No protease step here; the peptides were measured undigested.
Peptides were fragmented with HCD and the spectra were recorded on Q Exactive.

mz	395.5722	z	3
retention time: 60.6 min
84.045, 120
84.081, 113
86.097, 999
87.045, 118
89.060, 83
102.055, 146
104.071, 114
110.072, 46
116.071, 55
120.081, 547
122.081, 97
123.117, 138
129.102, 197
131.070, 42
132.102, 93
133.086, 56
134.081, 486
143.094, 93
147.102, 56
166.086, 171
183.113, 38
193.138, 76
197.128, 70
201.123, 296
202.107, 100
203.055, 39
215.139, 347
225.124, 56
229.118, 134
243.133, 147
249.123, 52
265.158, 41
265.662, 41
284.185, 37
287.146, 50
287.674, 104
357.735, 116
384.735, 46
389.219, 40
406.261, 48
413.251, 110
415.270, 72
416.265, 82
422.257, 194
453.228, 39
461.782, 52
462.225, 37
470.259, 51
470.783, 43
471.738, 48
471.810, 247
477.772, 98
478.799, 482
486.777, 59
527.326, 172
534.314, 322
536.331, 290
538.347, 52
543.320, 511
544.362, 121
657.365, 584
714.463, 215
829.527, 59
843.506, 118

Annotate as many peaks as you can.
y1 +L 132.102, y3 +QR 416.265, y4 +K 544.362, y6 +GL 714.463, y6^2 357.735, y7 +E 843.506, y7^2 422.257, y8^2 +L 478.799, y9^2 +E 543.320, b2 +VE 229.118, y4-NH3 527.326, y7-H2O^2 413.251, y9-H2O^2 534.314, a2 201.123, int EL-CO 215.139, int EL-H2O 225.124, int EL 243.133, imm. E-H2O 84.045, imm. K-NH3 84.081, imm. L/I 86.097, imm. E 102.055

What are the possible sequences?
VELEGLKQRL (99%)